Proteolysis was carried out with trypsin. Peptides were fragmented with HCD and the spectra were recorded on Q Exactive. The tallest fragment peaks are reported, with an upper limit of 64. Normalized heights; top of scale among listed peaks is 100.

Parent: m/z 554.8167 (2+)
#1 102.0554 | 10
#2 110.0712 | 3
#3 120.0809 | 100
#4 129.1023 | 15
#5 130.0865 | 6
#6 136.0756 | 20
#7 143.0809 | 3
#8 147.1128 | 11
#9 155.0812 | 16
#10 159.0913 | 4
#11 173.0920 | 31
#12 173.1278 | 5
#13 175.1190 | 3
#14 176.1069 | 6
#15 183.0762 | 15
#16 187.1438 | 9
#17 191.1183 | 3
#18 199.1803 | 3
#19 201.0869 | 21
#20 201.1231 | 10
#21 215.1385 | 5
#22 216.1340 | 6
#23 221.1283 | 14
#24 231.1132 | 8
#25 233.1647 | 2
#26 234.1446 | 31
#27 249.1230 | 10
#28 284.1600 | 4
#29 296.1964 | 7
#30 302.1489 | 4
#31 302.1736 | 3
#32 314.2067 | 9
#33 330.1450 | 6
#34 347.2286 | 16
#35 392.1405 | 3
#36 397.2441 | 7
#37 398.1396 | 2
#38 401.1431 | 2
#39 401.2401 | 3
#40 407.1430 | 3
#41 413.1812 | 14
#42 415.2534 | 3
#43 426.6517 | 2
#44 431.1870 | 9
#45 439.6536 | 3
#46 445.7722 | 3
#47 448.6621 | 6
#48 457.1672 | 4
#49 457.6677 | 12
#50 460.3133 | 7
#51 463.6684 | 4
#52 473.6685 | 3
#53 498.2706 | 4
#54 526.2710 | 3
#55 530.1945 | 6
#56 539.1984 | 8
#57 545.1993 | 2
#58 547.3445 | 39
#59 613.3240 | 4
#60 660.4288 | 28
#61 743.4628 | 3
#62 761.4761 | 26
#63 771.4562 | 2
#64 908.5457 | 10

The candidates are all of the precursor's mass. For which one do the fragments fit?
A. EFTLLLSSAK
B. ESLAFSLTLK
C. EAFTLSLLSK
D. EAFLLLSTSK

C fits best. Matched b and y ions by option: 1 for A, 1 for B, 9 for C and 5 for D.

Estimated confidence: near certain, 99%
Assignments: a1 at 102.0554 | imm(F) at 120.0809 | y1-H2O at 129.1023 | y1-NH3 at 130.0865 | y1 at 147.1128 | a2 at 173.0920 | internal-LS-CO at 173.1278 | b2-H2O at 183.0762 | internal-TL-CO at 187.1438 | b2 at 201.0869 | internal-LS at 201.1231 | internal-TL at 215.1385 | y2-H2O at 216.1340 | internal-FT-CO at 221.1283 | internal-FT-H2O at 231.1132 | y2 at 234.1446 | internal-FT at 249.1230 | internal-TLS-H2O at 284.1600 | internal-LSL-H2O at 296.1964 | internal-TLS at 302.1736 | internal-LSL at 314.2067 | b3-H2O at 330.1450 | y3 at 347.2286 | internal-SLLS at 401.2401 | internal-TLSL at 415.2534 | y8-H2O²⁺ at 445.7722 | y4 at 460.3133 | y5 at 547.3445 | y6 at 660.4288 | y7-H2O at 743.4628 | y7 at 761.4761 | y8 at 908.5457